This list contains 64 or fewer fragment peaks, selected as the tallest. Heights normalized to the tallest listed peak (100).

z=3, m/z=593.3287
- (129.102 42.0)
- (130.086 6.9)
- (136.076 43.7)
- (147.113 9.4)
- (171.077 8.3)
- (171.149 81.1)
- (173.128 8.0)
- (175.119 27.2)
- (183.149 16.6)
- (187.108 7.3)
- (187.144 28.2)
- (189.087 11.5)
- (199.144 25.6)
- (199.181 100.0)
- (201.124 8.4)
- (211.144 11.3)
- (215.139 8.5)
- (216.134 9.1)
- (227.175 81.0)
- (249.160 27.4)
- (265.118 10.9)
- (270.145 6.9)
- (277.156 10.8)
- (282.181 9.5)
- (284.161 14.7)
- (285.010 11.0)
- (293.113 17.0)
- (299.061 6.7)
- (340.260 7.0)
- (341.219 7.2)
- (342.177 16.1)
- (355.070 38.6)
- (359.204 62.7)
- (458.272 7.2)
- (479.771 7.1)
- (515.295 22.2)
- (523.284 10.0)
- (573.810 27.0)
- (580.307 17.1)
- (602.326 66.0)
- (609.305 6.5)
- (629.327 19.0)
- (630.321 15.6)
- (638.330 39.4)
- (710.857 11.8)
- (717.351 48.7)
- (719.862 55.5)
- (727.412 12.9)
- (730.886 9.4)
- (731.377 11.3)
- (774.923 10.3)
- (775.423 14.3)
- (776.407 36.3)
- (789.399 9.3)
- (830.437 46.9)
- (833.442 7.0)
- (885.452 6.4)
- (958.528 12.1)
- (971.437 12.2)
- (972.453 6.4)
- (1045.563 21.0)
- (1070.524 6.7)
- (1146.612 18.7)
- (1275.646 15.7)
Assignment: LLIYK(cm)ASSLESGVPSR (prob. 65%)
Neutral mass: 1776.964 Da
Fragment ions:
- (129.102 42.0) [unknown]
- (130.086 6.9) [unknown]
- (136.076 43.7) [immonium Y]
- (147.113 9.4) [unknown]
- (171.077 8.3) [unknown]
- (171.149 81.1) [unknown]
- (173.128 8.0) [int(SL-CO)]
- (175.119 27.2) [y1]
- (183.149 16.6) [unknown]
- (187.108 7.3) [unknown]
- (187.144 28.2) [unknown]
- (189.087 11.5) [unknown]
- (199.144 25.6) [unknown]
- (199.181 100.0) [a2]
- (201.124 8.4) [int(SL)]
- (211.144 11.3) [unknown]
- (215.139 8.5) [unknown]
- (216.134 9.1) [unknown]
- (227.175 81.0) [b2]
- (249.160 27.4) [int(IY-CO)]
- (265.118 10.9) [unknown]
- (270.145 6.9) [unknown]
- (277.156 10.8) [int(IY)]
- (282.181 9.5) [unknown]
- (284.161 14.7) [int(VPS)]
- (285.010 11.0) [unknown]
- (293.113 17.0) [unknown]
- (299.061 6.7) [unknown]
- (340.260 7.0) [b3]
- (341.219 7.2) [unknown]
- (342.177 16.1) [y3-NH3]
- (355.070 38.6) [unknown]
- (359.204 62.7) [y3]
- (458.272 7.2) [y4]
- (479.771 7.1) [unknown]
- (515.295 22.2) [y5]
- (523.284 10.0) [unknown]
- (573.810 27.0) [unknown]
- (580.307 17.1) [unknown]
- (602.326 66.0) [y6]
- (609.305 6.5) [unknown]
- (629.327 19.0) [y12-H2O^2+]
- (630.321 15.6) [unknown]
- (638.330 39.4) [y12^2+]
- (710.857 11.8) [y13-H2O^2+]
- (717.351 48.7) [unknown]
- (719.862 55.5) [y13^2+]
- (727.412 12.9) [unknown]
- (730.886 9.4) [unknown]
- (731.377 11.3) [unknown]
- (774.923 10.3) [unknown]
- (775.423 14.3) [unknown]
- (776.407 36.3) [y14^2+]
- (789.399 9.3) [unknown]
- (830.437 46.9) [unknown]
- (833.442 7.0) [unknown]
- (885.452 6.4) [unknown]
- (958.528 12.1) [unknown]
- (971.437 12.2) [unknown]
- (972.453 6.4) [unknown]
- (1045.563 21.0) [unknown]
- (1070.524 6.7) [unknown]
- (1146.612 18.7) [unknown]
- (1275.646 15.7) [y12]

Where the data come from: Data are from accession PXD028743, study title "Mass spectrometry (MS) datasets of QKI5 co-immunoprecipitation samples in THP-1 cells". Taxonomy: Homo sapiens. Experimental condition: strain: THP-1; material: nuclear lysate; treatment: anti-QKI5 immunoprecipitation. Peptides were produced with trypsin as the protease. Which instrument and fragmentation? Q Exactive and HCD.